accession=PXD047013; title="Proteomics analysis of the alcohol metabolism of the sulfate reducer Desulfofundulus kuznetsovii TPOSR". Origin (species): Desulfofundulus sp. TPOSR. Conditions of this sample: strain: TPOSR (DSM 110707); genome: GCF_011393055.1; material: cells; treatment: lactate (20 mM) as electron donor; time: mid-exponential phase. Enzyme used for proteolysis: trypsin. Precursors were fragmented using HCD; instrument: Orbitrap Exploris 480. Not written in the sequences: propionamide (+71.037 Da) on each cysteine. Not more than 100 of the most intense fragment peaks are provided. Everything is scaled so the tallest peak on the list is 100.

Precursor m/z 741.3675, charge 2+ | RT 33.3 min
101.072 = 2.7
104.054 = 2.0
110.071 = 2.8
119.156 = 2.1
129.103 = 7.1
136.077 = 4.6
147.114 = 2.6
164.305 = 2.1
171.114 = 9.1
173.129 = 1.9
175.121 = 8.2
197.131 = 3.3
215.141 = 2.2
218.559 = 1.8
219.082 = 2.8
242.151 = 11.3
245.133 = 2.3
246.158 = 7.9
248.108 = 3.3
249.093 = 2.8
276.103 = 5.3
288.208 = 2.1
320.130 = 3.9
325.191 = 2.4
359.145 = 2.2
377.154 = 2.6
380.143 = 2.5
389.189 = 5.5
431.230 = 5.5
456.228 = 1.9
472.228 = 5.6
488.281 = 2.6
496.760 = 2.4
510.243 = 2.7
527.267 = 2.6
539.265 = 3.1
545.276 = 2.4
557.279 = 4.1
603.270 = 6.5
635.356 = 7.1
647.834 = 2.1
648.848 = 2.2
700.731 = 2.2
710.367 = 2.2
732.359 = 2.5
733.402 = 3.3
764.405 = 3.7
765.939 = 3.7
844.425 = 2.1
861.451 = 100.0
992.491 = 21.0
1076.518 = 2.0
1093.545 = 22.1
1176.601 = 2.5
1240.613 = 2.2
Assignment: LGAM(ox)TMPEFLEAR
Estimated probability: 99%
Chemical formula: C64H104N16O20S2
Calculated monoisotopic mass: 1480.7054 Da
Precursor mass error: +10.1 ppm
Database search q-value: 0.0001
Stretches of unproven order: L1-G2, L10-E11
What each peak is: Imm-M 104.054; b2 171.114; y1 175.121; int. AM(ox) 219.082; b3 242.151; y2 246.158; int. M(ox)T 249.093; int. GAM(ox) 276.103; int. AM(ox)T 320.130; b4-CH4SO 325.191; int. GAM(ox)T 377.154; b4 389.189; y7^2+ 431.230; b5-H2O 472.228; y4 488.281; b6-CH4SO 557.279; b6-H2O 603.270; y5 635.356; precursor-H2O^2+ 732.359; y6 764.405; y7-NH3 844.425; y7 861.451; y8 992.491; y9-NH3 1076.518; y9 1093.545